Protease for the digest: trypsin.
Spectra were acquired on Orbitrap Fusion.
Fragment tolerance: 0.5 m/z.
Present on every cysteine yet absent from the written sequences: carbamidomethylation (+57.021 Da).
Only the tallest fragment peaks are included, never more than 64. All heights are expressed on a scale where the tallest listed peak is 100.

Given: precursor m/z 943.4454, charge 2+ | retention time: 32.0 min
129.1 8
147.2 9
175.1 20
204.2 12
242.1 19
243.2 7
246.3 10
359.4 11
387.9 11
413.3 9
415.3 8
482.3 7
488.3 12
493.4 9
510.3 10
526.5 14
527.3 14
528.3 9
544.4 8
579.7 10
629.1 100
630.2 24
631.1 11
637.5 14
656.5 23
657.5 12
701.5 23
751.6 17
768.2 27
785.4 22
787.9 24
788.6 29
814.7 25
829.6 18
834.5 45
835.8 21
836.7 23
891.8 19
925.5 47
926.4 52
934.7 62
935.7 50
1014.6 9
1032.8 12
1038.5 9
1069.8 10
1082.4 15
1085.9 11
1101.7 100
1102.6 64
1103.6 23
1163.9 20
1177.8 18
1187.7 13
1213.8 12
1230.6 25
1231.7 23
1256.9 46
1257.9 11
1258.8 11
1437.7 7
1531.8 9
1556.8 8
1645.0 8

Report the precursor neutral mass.
Neutral mass: 1884.876 Da; formula: (m/z − 1.00728) × 2.

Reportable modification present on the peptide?
No.

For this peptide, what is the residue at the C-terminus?
Arginine [R].

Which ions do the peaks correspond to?
y_1 at 175.1; y_2 at 246.3; y_3 at 359.4; y_4 at 488.3; y_6 at 701.5; y_10 at 1101.7; y_11 at 1230.6; b_2 at 242.1; b_4 at 413.3; b_5 at 527.3; b_6 at 656.5; b_7 at 785.4; b_5-NH3 at 510.3; b_10-H2O at 1038.5; parent-H2O 2+ at 934.7; b_6 isotope at 657.5; y_10 isotope at 1102.6; y_11 isotope at 1231.7

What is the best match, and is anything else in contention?
LQNGNEEPSSENVELAR
Probability: 99%

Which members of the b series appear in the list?
b2, b4, b5, b6 and b7.

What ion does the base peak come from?
m/z 1101.7 is y_10: the last 10 residues (PSSENVELAR), charge 1+.

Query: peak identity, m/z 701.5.
The ion y_6 gives the peak at m/z 701.5; it corresponds to the last 6 residues (NVELAR), charge 1+.

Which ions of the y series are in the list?
y1, y2, y3, y4, y6, y10 and y11.